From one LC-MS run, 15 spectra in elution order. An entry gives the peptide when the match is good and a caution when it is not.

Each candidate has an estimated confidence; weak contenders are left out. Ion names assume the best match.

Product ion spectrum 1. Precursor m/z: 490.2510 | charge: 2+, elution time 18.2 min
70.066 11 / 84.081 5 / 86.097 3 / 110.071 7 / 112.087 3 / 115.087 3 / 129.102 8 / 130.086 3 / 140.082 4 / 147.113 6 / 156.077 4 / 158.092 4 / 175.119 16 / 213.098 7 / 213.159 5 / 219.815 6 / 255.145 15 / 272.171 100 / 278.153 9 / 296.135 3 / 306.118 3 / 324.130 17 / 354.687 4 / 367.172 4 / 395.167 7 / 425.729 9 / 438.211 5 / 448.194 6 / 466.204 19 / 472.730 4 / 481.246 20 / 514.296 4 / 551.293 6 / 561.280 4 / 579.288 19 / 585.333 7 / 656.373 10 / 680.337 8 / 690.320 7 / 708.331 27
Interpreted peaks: y1 +R = 175.119; y2 +P = 272.171; y4 +LE = 514.296; y5 +A = 585.333; y6 +A = 656.373; y7++ +H[Carbamidomethyl] = 425.729; b2 +EH[Carbamidomethyl] = 324.130; b3 +A = 395.167; b4 +A = 466.204; b5 +L = 579.288; b6 +E = 708.331; y1-NH3 = 158.092; y2-NH3 = 255.145; b2-H2O = 306.118; b4-H2O = 448.194; b5-H2O = 561.280; b6-H2O = 690.320; a2 = 296.135; a3 = 367.172; a4 = 438.211; a5 = 551.293; a6 = 680.337; prec-H2O++ = 481.246; Imm-P = 70.066; Imm-L/I = 86.097; Imm-H = 110.071; Imm-R-NH3 = 112.087
Sequence: EH[Carbamidomethyl]AALEPR - moderate, 70%

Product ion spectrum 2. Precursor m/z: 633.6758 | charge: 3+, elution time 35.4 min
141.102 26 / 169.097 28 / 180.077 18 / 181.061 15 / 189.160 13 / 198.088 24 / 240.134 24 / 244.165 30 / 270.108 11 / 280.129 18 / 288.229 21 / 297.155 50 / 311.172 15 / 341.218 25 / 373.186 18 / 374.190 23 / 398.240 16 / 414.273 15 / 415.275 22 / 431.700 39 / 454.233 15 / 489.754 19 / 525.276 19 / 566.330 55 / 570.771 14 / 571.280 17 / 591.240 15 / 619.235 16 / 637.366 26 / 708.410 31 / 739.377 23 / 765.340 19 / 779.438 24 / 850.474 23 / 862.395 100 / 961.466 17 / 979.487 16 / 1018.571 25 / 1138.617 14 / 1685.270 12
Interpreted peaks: y2 +PK = 244.165; y3 +P = 341.218; y4 +G = 398.240; y6 +PA = 566.330; y7 +A = 637.366; y8 +A = 708.410; y9 +A = 779.438; y10 +A = 850.474; y12 +PA = 1018.571; b3 +AAP = 240.134; b4 +A = 311.172; b8 = 739.377; b11++ +AAP = 489.754; b12++ +A = 525.276; b11-NH3 = 961.466; internal APAG = 297.155
Sequence: AAPAANGK[Carboxymethyl]AAPAAAAAPAGPPK - moderate, 70%

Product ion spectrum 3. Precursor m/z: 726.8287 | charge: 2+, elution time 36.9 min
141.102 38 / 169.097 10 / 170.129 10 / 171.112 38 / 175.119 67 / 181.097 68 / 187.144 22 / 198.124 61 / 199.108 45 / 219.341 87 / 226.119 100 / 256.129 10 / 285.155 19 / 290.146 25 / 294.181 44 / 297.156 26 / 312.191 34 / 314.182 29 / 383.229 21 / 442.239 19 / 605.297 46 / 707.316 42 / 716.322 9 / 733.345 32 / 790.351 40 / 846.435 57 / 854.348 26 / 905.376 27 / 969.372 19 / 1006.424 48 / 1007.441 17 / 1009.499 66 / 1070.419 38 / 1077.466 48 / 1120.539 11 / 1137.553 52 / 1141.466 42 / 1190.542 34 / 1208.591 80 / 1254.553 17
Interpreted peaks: y1 +R = 175.119; y6 = 707.316; y7 +M[Oxidation] = 854.348; y8 +D = 969.372; y9 +T = 1070.419; y10 +A = 1141.466; y11 +L = 1254.553; b2 +PT = 199.108; b3 +L = 312.191; b4 +A = 383.229; y7-CH4SO = 790.351; y8-CH4SO = 905.376; y9-CH4SO = 1006.424; y10-CH4SO = 1077.466; y11-CH4SO = 1190.542; b2-H2O = 181.097; b3-H2O = 294.181; a2 = 171.112
Sequence: PTLATDM[Oxidation]GSMQER - very high, 98%
Calculated mass: 1451.6385 Da
Error: +3.0 ppm
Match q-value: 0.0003

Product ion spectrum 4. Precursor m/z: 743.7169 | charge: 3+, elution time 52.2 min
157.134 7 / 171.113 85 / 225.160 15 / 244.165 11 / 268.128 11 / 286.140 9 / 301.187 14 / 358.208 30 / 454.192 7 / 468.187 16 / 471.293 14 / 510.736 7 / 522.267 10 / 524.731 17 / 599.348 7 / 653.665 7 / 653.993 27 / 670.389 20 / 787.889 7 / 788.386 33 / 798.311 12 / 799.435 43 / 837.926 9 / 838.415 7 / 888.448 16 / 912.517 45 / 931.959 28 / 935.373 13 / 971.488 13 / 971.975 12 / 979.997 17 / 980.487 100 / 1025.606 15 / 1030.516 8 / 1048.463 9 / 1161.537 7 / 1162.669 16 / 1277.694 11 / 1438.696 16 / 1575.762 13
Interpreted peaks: none
Sequence: not identified

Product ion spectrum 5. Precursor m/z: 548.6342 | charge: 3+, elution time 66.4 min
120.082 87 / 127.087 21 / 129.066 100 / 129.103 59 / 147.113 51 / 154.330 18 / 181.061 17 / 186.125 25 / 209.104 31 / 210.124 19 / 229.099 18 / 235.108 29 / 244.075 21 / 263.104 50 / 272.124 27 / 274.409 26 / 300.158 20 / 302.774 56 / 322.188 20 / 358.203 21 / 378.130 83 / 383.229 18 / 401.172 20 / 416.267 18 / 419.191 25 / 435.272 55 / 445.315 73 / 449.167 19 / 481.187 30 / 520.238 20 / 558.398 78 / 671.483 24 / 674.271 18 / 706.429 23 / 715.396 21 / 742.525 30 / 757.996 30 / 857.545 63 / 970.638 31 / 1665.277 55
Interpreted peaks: y1 +K = 147.113; y3 +K[Carbamidomethyl]I = 445.315; y4 +I = 558.398; y5 +L = 671.483; y6 +A = 742.525; y7 +D = 857.545; y8 +L = 970.638; b6 = 674.271; y1-H2O = 129.103; internal LDA = 300.158
Sequence: EC[Carbamidomethyl]GPMVLDALIK[Carbamidomethyl]IK - moderate, 75%

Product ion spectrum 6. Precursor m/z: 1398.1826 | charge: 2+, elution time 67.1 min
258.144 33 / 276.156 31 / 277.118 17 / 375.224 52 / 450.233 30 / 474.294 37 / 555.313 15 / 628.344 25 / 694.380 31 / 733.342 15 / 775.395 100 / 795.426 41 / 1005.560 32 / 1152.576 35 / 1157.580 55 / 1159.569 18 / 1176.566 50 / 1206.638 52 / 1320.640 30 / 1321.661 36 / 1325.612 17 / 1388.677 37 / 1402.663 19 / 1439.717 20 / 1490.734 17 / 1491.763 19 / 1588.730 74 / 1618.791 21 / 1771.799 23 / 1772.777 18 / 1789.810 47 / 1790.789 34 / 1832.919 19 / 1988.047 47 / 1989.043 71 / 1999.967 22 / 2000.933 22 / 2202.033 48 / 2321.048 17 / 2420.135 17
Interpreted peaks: y2 +EK = 276.156; y3 +V = 375.224; y4 +V = 474.294; y6 +GY = 694.380; y7 +T = 795.426; y9 +PI = 1005.560; y12 +GGS = 1206.638; y13 +D = 1321.661; y16 +PEA = 1618.791; y21++ = 1152.576; b2 +EF = 277.118; b6 = 733.342; b9 +WTR = 1176.566; b11 +PE = 1402.663; b13 +AD = 1588.730; b16 +GGS = 1789.810; b18 +PI = 1999.967; b21 +TGY = 2321.048; b22 +V = 2420.135; y2-H2O = 258.144; b16-H2O = 1771.799; b16-NH3 = 1772.777; prec-H2O++ = 1388.677
Sequence: EFVDLEWTRPEADGGSPITGYVVEK selected as M+1 - very high, 99%
Calculated mass: 2793.3497 Da
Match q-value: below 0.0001

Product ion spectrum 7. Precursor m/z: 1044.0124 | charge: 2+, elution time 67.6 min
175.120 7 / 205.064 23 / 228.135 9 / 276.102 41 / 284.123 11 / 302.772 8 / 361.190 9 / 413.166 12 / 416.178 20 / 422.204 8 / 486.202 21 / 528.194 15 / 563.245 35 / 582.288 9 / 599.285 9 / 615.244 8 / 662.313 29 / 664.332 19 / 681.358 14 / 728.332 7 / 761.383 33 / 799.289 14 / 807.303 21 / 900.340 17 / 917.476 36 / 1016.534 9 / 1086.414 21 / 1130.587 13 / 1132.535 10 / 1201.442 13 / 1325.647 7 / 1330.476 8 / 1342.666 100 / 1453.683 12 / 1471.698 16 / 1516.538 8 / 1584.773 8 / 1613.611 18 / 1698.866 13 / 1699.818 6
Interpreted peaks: y4 = 416.178; y5 +F = 563.245; y6 +V = 662.313; y7 +V = 761.383; y9 +GV = 917.476; y10 +V = 1016.534; y11 +N = 1130.587; y13 +PD = 1342.666; y14 +E = 1471.698; y15 +L = 1584.773; b2 +GM[Oxidation] = 205.064; b3 +A = 276.102; y13-NH3 = 1325.647; y14-H2O = 1453.683; b5-NH3 = 486.202; b6-NH3 = 599.285; b7-CH4SO = 681.358; b7-NH3 = 728.332; internal LN = 228.135; internal PDNVGV = 582.288
Sequence: GM[Oxidation]ALNLEPDNVGVVVFGN[Ammonia-loss]DK - moderate, 70%

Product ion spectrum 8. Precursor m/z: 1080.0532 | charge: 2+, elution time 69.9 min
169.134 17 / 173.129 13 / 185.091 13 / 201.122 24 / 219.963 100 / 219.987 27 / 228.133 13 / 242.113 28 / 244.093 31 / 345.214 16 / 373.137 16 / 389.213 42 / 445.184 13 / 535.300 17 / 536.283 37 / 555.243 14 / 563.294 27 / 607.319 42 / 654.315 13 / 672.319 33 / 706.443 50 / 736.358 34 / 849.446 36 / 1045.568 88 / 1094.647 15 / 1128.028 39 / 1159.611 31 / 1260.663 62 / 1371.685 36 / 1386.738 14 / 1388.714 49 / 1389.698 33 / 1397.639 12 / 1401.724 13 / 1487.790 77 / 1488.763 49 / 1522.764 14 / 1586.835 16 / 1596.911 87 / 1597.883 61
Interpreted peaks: y4 = 389.213; y5 +F = 536.283; y6 +A = 607.319; y7 +E = 736.358; y8 +L = 849.446; y10 +PV = 1045.568; y11 +N = 1159.611; y12 +T = 1260.663; y13 +Q = 1388.714; y14 +V = 1487.790; y15 +V = 1586.835; b2 +SL = 201.122; b6 = 672.319; y13-NH3 = 1371.685; b5-H2O = 555.243; b6-H2O = 654.315; a2 = 173.129; internal QV = 228.133; internal DQ = 244.093; internal EDQ = 373.137
Sequence: SLEDQVVQTNPVLEAFGNAK - very high, 99%
Calculated mass: 2158.0906 Da
Error: +0.6 ppm
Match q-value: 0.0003

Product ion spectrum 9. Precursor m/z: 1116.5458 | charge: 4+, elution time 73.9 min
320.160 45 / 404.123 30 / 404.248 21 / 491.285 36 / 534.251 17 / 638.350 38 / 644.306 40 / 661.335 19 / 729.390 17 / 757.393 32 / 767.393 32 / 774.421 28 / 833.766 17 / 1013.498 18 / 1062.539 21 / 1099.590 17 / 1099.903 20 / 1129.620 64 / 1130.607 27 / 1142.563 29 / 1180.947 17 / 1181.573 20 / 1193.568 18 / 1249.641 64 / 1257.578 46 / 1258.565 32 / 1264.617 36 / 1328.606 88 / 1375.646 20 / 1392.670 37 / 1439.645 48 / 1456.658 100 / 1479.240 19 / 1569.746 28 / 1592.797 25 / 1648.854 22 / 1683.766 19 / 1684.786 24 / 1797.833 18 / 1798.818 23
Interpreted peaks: y5 = 534.251; y10 = 1130.607; y23+++ = 833.766; y27++ = 1479.240; y29++ +NL = 1592.797; y30+++ +I = 1099.903; b3 +NC[Carbamidomethyl]E = 404.123; y11-H2O = 1249.641
Sequence: NC[Carbamidomethyl]EYDELIEINLDTLEPHVNGPFTPDLGHPISK[Carboxymethyl]LGENSK - very low, 35%

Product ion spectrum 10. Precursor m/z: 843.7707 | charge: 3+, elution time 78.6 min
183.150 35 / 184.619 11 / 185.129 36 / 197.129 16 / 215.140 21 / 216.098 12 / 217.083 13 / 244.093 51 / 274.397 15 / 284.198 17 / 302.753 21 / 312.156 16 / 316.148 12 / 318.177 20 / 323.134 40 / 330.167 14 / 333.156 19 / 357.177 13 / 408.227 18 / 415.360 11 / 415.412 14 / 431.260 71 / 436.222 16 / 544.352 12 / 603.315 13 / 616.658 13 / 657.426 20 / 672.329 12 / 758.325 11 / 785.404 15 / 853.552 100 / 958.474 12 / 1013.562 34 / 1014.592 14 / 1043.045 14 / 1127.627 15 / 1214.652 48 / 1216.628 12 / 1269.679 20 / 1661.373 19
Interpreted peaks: y3 +GNK = 318.177; y4 +L = 431.260; y5 +I = 544.352; y6 +L = 657.426; y8 +PV = 853.552; y10 +NC[Carbamidomethyl] = 1127.627; y11 +S = 1214.652; b2 +NE = 244.093; b3 +L = 357.177; b6 +DSL = 672.329; b7 +L = 785.404; a2 = 216.098; internal AL = 185.129; internal PV = 197.129; internal LT = 215.140; internal TD = 217.083; internal ILG = 284.198; internal LTD-H2O = 312.156; internal LDS = 316.148; internal LTD = 330.167
Sequence: NELDSLLTDEALSNC[Carbamidomethyl]PVLILGNK selected as M+1 - very high, 99%
Calculated mass: 2527.2840 Da
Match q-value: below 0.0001

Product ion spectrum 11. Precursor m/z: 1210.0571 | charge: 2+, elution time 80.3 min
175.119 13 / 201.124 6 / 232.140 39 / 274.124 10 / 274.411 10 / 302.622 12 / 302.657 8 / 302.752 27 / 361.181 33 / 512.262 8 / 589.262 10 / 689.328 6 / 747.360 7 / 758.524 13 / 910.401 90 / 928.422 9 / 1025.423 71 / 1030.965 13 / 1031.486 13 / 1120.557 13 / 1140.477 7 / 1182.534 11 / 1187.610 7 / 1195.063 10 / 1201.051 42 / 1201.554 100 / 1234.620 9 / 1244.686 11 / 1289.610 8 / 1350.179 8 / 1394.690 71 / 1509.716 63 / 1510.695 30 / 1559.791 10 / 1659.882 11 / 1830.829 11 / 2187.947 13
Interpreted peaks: y1 +R = 175.119; y2 +G = 232.140; y3 +E = 361.181; y7 = 747.360; y13 = 1394.690; y14 +D = 1509.716; y19++ = 1030.965; b6 = 589.262; b9 +LAD[Cation:Na] = 910.401; b10 +D = 1025.423; b18 = 1830.829; b21 +VEE = 2187.947; y13-NH3++ = 689.328; prec-H2O++ = 1201.051; prec-NH3++ = 1201.554; internal SI = 201.124
Sequence: SAAEMVLADDNFSSIVSAVEEGR with a sodium ion in place of a proton (+21.982 Da); the site is not settled - low, 40%

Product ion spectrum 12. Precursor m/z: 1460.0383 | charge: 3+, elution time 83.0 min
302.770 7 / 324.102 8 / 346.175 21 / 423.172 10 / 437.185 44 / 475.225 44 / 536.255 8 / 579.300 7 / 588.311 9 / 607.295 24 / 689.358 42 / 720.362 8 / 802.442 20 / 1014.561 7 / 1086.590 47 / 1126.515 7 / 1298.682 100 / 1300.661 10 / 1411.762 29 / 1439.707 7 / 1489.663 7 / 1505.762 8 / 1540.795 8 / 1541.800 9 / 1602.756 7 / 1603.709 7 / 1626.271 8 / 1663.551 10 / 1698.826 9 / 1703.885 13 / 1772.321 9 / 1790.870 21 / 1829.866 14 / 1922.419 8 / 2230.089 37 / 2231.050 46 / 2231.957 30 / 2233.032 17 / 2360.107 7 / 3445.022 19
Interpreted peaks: y4 = 475.225; y5 +I = 588.311; y6 +T = 689.358; y7 +I = 802.442; y10 +GQV = 1086.590; y12 +PD = 1298.682; y13 +L = 1411.762; y14 +E = 1540.795; y15 +Y = 1703.885; y16 +S = 1790.870; y28++ = 1505.762; y31++ +EQE = 1698.826; y32++ +F = 1772.321; y33++ +D = 1829.866; b3 +LC[Carbamidomethyl]Y = 437.185; b4 +V = 536.255; b5 +A = 607.295; b6 +L = 720.362; a5 = 579.300; internal C[Carbamidomethyl]Y = 324.102; internal C[Carbamidomethyl]YV = 423.172; y14 iso1 = 1541.800
Sequence: LC[Carbamidomethyl]YVALDFEQEMATAAASTSLEK[Carboxymethyl]SYELPDGQVITIGNER - very low, 30%

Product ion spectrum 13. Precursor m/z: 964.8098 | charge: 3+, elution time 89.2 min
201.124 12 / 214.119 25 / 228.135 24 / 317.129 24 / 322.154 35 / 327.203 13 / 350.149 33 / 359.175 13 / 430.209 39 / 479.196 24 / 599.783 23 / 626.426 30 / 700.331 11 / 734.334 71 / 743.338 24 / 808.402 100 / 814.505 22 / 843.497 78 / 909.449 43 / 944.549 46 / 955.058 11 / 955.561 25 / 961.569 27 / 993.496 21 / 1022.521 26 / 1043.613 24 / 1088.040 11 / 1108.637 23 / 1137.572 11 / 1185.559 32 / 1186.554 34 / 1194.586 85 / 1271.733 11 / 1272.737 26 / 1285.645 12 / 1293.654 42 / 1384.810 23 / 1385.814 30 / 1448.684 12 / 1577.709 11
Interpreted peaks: y7 = 808.402; y8 +T = 909.449; y9 +I = 1022.521; y10 +D = 1137.572; y11 +G = 1194.586; y12 +V = 1293.654; b10++ = 599.783; b13++ +AES = 743.338
Sequence: C[Carbamidomethyl]M[Oxidation]ELALVHDLAESLVGDITPFC[Carbamidomethyl]GISK selected as M+1 - high, 90%
Calculated mass: 2890.3915 Da
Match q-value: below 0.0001

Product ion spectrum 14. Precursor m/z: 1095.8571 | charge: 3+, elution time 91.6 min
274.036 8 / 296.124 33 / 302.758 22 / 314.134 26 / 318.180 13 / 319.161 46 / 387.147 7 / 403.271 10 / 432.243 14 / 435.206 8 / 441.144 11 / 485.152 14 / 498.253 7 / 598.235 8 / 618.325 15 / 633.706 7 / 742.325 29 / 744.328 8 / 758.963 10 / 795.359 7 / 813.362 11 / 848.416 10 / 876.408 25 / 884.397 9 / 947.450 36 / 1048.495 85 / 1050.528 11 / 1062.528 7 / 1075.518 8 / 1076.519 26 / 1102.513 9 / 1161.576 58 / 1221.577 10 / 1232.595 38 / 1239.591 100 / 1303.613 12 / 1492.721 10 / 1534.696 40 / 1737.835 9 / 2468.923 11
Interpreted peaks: y3 +DGK = 319.161; y4 +I = 432.243; y5 +W = 618.325; y7 +EE = 876.408; y8 +A = 947.450; y9 +T = 1048.495; y10 +I = 1161.576; y11 +A = 1232.595; y27++ = 1534.696; b7 = 848.416; b9 +DL = 1076.519; b10 +Y = 1239.591; b3-NH3 = 314.134; b10-H2O = 1221.577; internal AEDA = 387.147; internal PDTLA = 498.253
Sequence: KSDLFQEDLYPDTLAEDAAITAEEWIDGK selected as M+2 - high, 90%
Calculated mass: 3282.5456 Da
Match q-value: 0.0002

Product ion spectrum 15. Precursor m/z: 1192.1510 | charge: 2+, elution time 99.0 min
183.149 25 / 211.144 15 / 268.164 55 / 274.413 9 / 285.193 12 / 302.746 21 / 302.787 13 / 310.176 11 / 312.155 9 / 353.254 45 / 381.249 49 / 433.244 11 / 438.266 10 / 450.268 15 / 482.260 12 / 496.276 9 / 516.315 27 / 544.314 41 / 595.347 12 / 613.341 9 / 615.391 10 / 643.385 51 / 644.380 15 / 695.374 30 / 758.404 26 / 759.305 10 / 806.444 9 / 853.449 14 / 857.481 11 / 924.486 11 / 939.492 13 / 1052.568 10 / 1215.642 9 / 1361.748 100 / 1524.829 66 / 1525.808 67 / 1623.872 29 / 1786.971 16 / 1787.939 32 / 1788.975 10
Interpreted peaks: y2 +YK = 310.176; y7 = 853.449; y8 +A = 924.486; y12 = 1361.748; y13 +Y = 1524.829; y14 +V = 1623.872; y15 +Y = 1786.971; b3 +DVP = 312.155; b5 +LG = 482.260; b6 +L = 595.347; b7 +Y = 758.404; b8 +V = 857.481; internal PLG = 268.164; internal PLGL = 381.249; internal GLYV = 433.244; internal PLGLY = 544.314; internal PLGLYV = 643.385
Sequence: DVPLGLYVYPVLQAADIMLYK selected as M+2 - high, 90%
Calculated mass: 2380.2752 Da
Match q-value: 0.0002

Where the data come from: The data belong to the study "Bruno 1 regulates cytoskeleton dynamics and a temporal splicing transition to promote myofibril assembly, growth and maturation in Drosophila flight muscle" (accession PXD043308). Derived from Drosophila melanogaster. Sample conditions: material: flight muscle. Proteolysis was carried out with trypsin. Spectra were recorded on Q Exactive HF using HCD fragmentation.